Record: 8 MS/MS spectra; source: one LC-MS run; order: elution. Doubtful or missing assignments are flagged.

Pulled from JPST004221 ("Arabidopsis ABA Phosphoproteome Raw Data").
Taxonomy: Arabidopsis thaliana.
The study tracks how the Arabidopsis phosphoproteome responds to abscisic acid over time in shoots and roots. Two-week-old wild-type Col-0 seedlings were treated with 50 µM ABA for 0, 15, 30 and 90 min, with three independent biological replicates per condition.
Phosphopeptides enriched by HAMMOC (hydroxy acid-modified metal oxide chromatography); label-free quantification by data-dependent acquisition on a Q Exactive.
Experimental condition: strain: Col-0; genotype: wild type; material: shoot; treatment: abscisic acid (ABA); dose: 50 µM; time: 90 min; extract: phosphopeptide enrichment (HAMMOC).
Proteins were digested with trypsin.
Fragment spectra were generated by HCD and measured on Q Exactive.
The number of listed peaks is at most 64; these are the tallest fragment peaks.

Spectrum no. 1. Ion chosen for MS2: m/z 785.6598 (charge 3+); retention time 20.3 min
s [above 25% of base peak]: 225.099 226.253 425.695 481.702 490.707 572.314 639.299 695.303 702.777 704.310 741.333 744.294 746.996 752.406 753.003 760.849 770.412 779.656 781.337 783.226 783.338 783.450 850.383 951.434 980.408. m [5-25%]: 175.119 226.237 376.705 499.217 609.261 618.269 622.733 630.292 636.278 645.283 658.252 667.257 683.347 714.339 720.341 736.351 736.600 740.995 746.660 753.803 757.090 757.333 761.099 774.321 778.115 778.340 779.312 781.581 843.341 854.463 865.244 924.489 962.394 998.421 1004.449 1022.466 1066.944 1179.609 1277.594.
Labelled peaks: y1 +R 175.119; y6 572.314; y8 +PT(ph) 850.383; y8 2+ 425.695; y9 +T 951.434; y10 +A 1022.466; y13 +PSA 1277.594; y13 2+ 639.299; b2 +HS 225.099; b4 +HH 499.217; b5 +H 636.278; b12 2+ 667.257; b13 2+ +A 702.777; y8-H3PO4 752.406; y8-H3PO4 2+ 376.705; y10-H3PO4 924.489; y10-H2O 1004.449; y13-H3PO4 1179.609; y13-H2O 2+ 630.292; b5-H2O 618.269; b9-H3PO4 980.408; b9-H3PO4 2+ 490.707; b11-H2O 2+ 622.733; b12-H2O 2+ 658.252; b14-H3PO4 2+ 704.310; b14-H2O 2+ 744.294; b16-H3PO4 2+ 843.341; p-H3PO4 3+ 753.003; p-H2O 3+ 779.656
What it could be:
1) HSHHHS(ph)SSTPSAATPT(ph)PTAGAR (prob. 0.30)
2) HSHHHSSST(ph)PSAATPT(ph)PTAGAR (prob. 0.20)
3) HSHHHSS(ph)STPSAATPT(ph)PTAGAR (prob. 0.20)
4) HSHHHSSS(ph)TPSAATPT(ph)PTAGAR (prob. 0.15)
These differ only in where the modification sits.

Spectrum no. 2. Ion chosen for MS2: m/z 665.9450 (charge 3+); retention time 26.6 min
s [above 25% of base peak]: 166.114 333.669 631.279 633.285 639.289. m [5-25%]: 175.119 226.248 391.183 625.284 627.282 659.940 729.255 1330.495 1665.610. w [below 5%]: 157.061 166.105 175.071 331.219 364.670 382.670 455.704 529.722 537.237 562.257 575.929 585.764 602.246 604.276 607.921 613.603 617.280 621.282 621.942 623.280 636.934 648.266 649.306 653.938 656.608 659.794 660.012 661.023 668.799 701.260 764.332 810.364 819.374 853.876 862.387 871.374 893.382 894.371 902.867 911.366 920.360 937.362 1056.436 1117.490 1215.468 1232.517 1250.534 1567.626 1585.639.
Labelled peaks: y1 +R 175.119; y2 +R 331.219; y2 2+ 166.114; y5 2+ +GYD 333.669; y6 2+ +D 391.183; y7 2+ +E 455.704; y8 2+ +Y 537.237; y9 2+ +P 585.764; y15 3+ 607.921; y16 3+ +S 636.934; b2 +SS 175.071; b6 562.257; b7 +S(ph) 729.255; b11 1215.468; b12 +D 1330.495; b15 +GYD 1665.610; y5-NH3 649.306; y6-NH3 764.332; y6-NH3 2+ 382.670; y7-NH3 893.382; y8-NH3 1056.436; y10-NH3 1250.534; y10-H2O 2+ 625.284; y11-H3PO4 2+ 668.799; y15-H3PO4 2+ 862.387; y15-NH3 2+ 902.867; b2-H2O 157.061; b7-H3PO4 631.279; b8-H3PO4 2+ 364.670; b11-H3PO4 1117.490; b12-H3PO4 1232.517; b15-H3PO4 1567.626; a7 701.260; p-H3PO4 3+ 633.285; p-H2O 3+ 659.940; internal PPYED 602.246
What it could be:
1) SSSGSRS(ph)PPYEDGYDRR (prob. 0.99)

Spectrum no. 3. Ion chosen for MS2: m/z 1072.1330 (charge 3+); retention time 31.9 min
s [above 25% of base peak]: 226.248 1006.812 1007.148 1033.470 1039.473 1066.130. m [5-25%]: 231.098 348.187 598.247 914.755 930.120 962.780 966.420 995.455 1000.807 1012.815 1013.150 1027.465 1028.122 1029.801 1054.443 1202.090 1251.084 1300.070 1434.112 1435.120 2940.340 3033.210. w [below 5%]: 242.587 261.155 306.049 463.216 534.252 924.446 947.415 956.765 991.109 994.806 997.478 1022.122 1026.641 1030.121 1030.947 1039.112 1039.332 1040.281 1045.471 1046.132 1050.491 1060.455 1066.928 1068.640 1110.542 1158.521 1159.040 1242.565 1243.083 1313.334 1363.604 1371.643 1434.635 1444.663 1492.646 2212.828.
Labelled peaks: y2 +NK 261.155; y3 +S 348.187; y4 +D 463.216; y5 +A 534.252; y24 2+ 1300.070; y28 3+ 966.420; y29 2+ +S 1492.646; b2 +TE 231.098; b11 1050.491; b23 2+ 1158.521; b28 2+ 1434.112; y22-H3PO4 2+ 1159.040; y24-H3PO4 2+ 1251.084; y27-H3PO4 2+ 1371.643; b7-H2O 598.247; p-H3PO4 3+ 1039.473; p-H2O 3+ 1066.130
What it could be:
1) TESGPGSPSHLSNRPS(ph)SGGSVTRPS(ph)TADSNK (prob. 0.10)
2) TESGPGSPSHLSNRPSSGGS(ph)VTRPS(ph)TADSNK (prob. 0.10)
3) TESGPGSPSHLS(ph)NRPSSGGSVTRPS(ph)TADSNK (prob. 0.10)
4) TESGPGSPSHLSNRPSS(ph)GGSVTRPS(ph)TADSNK (prob. 0.10)
These differ only in where the modification sits.

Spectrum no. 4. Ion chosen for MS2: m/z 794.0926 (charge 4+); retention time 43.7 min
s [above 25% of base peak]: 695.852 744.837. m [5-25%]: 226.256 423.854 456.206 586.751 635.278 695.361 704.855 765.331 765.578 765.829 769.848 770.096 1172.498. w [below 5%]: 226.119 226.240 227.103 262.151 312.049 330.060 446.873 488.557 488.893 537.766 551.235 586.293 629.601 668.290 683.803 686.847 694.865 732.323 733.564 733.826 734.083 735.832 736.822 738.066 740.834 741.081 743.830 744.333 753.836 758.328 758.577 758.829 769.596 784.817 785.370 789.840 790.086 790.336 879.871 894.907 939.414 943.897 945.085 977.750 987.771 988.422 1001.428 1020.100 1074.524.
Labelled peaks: y17 2+ 1001.428; b9 2+ 551.235; b10 +A 1172.498; b10 2+ 586.751; b11 2+ +P 635.278; b11 3+ 423.854; b12 2+ +P 683.803; b12 3+ 456.206; b13 2+ +P 732.323; b13 3+ 488.557; b26 3+ 1020.100; y2-H2O 226.119; y2-NH3 227.103; y13-H3PO4 2+ 758.328; y16-H2O 2+ 943.897; b10-H3PO4 1074.524; b10-H3PO4 2+ 537.766; b11-H3PO4 2+ 586.293; p-H3PO4 4+ 769.596; p-NH3 4+ 789.840; b13 3+ isotope 488.893; y13-H3PO4 2+ isotope 758.829; p-H3PO4 4+ isotope 769.848; p-H3PO4 4+ 2nd isotope 770.096; p-NH3 4+ isotope 790.086; p-NH3 4+ 2nd isotope 790.336
What it could be:
1) SPS(ph)PLHHHQAPPPPPPQSS(ph)FHHEQDQP (prob. 0.30)
2) SPS(ph)PLHHHQAPPPPPPQS(ph)SFHHEQDQP (prob. 0.25)
3) S(ph)PSPLHHHQAPPPPPPQSS(ph)FHHEQDQP (prob. 0.20)
4) S(ph)PSPLHHHQAPPPPPPQS(ph)SFHHEQDQP (prob. 0.15)
These differ only in where the modification sits.

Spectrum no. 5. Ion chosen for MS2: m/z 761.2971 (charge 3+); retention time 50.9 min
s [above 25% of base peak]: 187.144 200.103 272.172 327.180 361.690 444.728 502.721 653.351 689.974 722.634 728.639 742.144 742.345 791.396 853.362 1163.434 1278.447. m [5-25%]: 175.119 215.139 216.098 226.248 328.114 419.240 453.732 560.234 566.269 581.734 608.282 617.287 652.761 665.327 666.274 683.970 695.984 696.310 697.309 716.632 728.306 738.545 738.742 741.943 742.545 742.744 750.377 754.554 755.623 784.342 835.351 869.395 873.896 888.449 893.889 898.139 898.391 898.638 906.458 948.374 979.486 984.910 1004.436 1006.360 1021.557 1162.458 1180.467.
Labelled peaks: y1 +R 175.119; y2 +P 272.172; y3 +F 419.240; y5 +PH 653.351; y5 2+ 327.180; y8 +PSS(ph) 1004.436; y8 2+ 502.721; y9 2+ +D 560.234; y11 2+ +PD 666.274; b3 +GAA 200.103; b7 566.269; b8 +M 697.309; b9 +S 784.342; b13 1278.447; y6-H3PO4 2+ 361.690; y8-H3PO4 906.458; y8-H3PO4 2+ 453.732; y11-H3PO4 2+ 617.287; b10-H3PO4 853.362; b13-H3PO4 1180.467; p-H3PO4 3+ 728.639; p-NH3 3+ 755.623; internal PDD 328.114
What it could be:
1) GAAASAHMSS(ph)PDDPSS(ph)PHFPR (prob. 0.80)
2) GAAASAHMSS(ph)PDDPS(ph)SPHFPR (prob. 0.15)
These differ only in where the modification sits.

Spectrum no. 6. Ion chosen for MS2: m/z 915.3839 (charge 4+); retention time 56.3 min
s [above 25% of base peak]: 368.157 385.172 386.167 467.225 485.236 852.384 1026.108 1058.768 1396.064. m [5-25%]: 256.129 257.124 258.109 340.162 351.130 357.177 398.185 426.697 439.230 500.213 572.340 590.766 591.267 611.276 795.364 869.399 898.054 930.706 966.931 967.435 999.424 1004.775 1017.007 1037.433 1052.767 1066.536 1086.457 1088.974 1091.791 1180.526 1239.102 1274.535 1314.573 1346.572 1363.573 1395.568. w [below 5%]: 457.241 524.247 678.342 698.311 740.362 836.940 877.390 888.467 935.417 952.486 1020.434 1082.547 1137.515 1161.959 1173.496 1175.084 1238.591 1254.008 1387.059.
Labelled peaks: y4 524.247; y5 +S 611.276; y6 +S 698.311; y7 +P 795.364; y7 2+ 398.185; y8 +G 852.384; y8 2+ 426.697; y9 +M(ox) 999.424; y9 2+ 500.213; y10 +S 1086.457; y12 +ST 1274.535; y18 2+ 966.931; y20 2+ +PM(ox) 1088.974; y22 2+ +YS(ph) 1254.008; y25 2+ +PGE 1395.568; y25 3+ 930.706; y29 3+ 1058.768; y30 3+ +V 1091.791; b2 +EQ 258.109; b3 +Q 386.167; b4 +V 485.236; b7 +PSA 740.362; b8 +E 869.399; y9-CH4SO 935.417; y25-H3PO4 2+ 1346.572; y25-CH4SO 2+ 1363.573; y25-NH3 2+ 1387.059; b3-H2O 368.157; b4-H2O 467.225; a4 457.241; internal PSA 256.129; internal QQ 257.124; internal PSAE 385.172; y18 2+ isotope 967.435; y25 2+ isotope 1396.064
What it could be:
1) EQQVPSAEPGEYS(ph)PM(ox)PHHSSLSTSM(ox)GPSSYEGR (prob. 0.98)

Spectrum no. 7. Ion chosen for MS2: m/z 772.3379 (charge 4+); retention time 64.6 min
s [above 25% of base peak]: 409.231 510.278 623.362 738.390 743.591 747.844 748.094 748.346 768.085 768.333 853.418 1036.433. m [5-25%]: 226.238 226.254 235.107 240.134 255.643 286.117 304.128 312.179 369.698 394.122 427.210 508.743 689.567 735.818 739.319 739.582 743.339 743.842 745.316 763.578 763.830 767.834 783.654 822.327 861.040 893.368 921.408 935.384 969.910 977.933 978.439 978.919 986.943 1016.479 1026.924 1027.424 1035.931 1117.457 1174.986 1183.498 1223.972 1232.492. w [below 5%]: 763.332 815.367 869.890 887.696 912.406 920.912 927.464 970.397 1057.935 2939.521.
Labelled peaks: y2 +HR 312.179; y3 +P 409.231; y4 +T 510.278; y4 2+ 255.643; y5 +L 623.362; y6 +D 738.390; y6 2+ 369.698; y7 +D 853.418; y7 2+ 427.210; y8 +Y 1016.479; y8 2+ 508.743; b2 +FS 235.107; b16 2+ 935.384; b17 2+ +S 978.919; b18 2+ +N 1035.931; b19 2+ +Y 1117.457; b19 3+ 745.316; b20 2+ +D 1174.986; b20 3+ 783.654; b21 2+ +D 1232.492; b23 3+ +LT 893.368; b3-H2O 304.128; b17-H2O 2+ 969.910; b17-NH3 2+ 970.397; b18-H3PO4 2+ 986.943; b18-H2O 2+ 1026.924; b18-NH3 2+ 1027.424; b21-H3PO4 2+ 1183.498; b21-NH3 2+ 1223.972; p-H3PO4 4+ 747.844; p-H2O 4+ 767.834; p-NH3 4+ 768.085; internal YDD 394.122; p-H3PO4 4+ isotope 748.094; p-H3PO4 4+ 2nd isotope 748.346; p-NH3 4+ isotope 768.333; b18 2+ isotope 1036.433
What it could be:
1) FSSLEKPQFDHQNS(ph)SGSNYDDLTPHR (prob. 0.35)
2) FSSLEKPQFDHQNSS(ph)GSNYDDLTPHR (prob. 0.30)
3) FSS(ph)LEKPQFDHQNSSGSNYDDLTPHR (prob. 0.10)
4) FSSLEKPQFDHQNSSGS(ph)NYDDLTPHR (prob. 0.10)
These differ only in where the modification sits.

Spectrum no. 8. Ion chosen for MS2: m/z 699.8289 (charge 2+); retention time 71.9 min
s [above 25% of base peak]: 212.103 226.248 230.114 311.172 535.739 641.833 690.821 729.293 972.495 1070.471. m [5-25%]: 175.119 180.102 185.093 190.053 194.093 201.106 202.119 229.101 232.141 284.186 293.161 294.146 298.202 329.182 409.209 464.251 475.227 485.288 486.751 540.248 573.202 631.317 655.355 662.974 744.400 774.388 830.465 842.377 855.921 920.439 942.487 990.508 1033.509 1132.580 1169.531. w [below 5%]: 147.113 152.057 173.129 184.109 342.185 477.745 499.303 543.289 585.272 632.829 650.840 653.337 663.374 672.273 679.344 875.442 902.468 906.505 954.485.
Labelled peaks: y1 +R 175.119; y2 +G 232.141; y5 +SSS(ph) 573.202; y6 +V 672.273; y7 +G 729.293; y8 +L 842.377; y10 +PM 1070.471; y10 2+ 535.739; y11 +V 1169.531; y11 2+ 585.272; b2 +QT 230.114; b3 +V 329.182; y5-H3PO4 475.227; y7-H3PO4 631.317; y8-H3PO4 744.400; y9-H3PO4 875.442; y10-H3PO4 972.495; y10-H3PO4 2+ 486.751; b2-H2O 212.103; b3-H2O 311.172; b4-NH3 409.209; b5-NH3 540.248; b6-NH3 653.337; a2 202.119; p-H3PO4 2+ 650.840; p-H2O 2+ 690.821; internal PM-CO 201.106; internal PM 229.101; internal PML 342.185
What it could be:
1) QTVPMLGVSSS(ph)GR (prob. 0.35)
2) QTVPMLGVS(ph)SSGR (prob. 0.30)
3) QTVPMLGVSS(ph)SGR (prob. 0.30)
These differ only in where the modification sits.